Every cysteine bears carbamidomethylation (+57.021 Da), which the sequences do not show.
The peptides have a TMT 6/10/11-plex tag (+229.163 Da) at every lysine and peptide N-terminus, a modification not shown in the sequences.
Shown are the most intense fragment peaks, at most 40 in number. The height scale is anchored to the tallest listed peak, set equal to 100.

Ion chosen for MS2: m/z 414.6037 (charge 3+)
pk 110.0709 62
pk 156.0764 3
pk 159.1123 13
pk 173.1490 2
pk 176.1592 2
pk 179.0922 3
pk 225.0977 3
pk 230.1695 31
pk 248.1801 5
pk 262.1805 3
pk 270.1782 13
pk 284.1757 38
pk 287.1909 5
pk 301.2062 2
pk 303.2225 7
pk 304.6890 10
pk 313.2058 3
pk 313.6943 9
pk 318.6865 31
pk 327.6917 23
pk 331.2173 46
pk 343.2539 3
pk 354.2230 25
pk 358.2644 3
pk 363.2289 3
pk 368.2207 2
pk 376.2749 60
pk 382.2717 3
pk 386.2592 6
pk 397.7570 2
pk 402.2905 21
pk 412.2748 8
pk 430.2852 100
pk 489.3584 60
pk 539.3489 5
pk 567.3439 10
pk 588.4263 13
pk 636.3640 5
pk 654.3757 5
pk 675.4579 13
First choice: TVHSVIK 0.99
Matched intensity: 83%; Backbone bonds with an ion: 6 of 6; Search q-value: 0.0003
Fragment ions:
pk 110.0709 62 <imm. H>
pk 156.0764 3 <?>
pk 159.1123 13 <?>
pk 173.1490 2 <?>
pk 176.1592 2 <?>
pk 179.0922 3 <?>
pk 225.0977 3 <internal HS>
pk 230.1695 31 <tag ion>
pk 248.1801 5 <?>
pk 262.1805 3 <?>
pk 270.1782 13 <?>
pk 284.1757 38 <b3++>
pk 287.1909 5 <?>
pk 301.2062 2 <?>
pk 303.2225 7 <a1>
pk 304.6890 10 <?>
pk 313.2058 3 <?>
pk 313.6943 9 <?>
pk 318.6865 31 <b4-H2O++>
pk 327.6917 23 <b4++>
pk 331.2173 46 <b1>
pk 343.2539 3 <?>
pk 354.2230 25 <?>
pk 358.2644 3 <y1-H2O>
pk 363.2289 3 <?>
pk 368.2207 2 <b5-H2O++>
pk 376.2749 60 <y1>
pk 382.2717 3 <?>
pk 386.2592 6 <?>
pk 397.7570 2 <y5-H2O++>
pk 402.2905 21 <a2>
pk 412.2748 8 <b2-H2O>
pk 430.2852 100 <b2>
pk 489.3584 60 <y2>
pk 539.3489 5 <a3>
pk 567.3439 10 <b3>
pk 588.4263 13 <y3>
pk 636.3640 5 <b4-H2O>
pk 654.3757 5 <b4>
pk 675.4579 13 <y4>

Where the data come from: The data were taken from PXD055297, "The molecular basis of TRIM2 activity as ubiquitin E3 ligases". The study's record names Homo sapiens and Mus musculus. Sample conditions: method: TMT isobaric labelling, high pH reversed-phase fractionation, nanoLC-MS/MS DDA; fraction: fraction 3. Cleavage enzyme: trypsin. The technique used to fragment the peptides was HCD.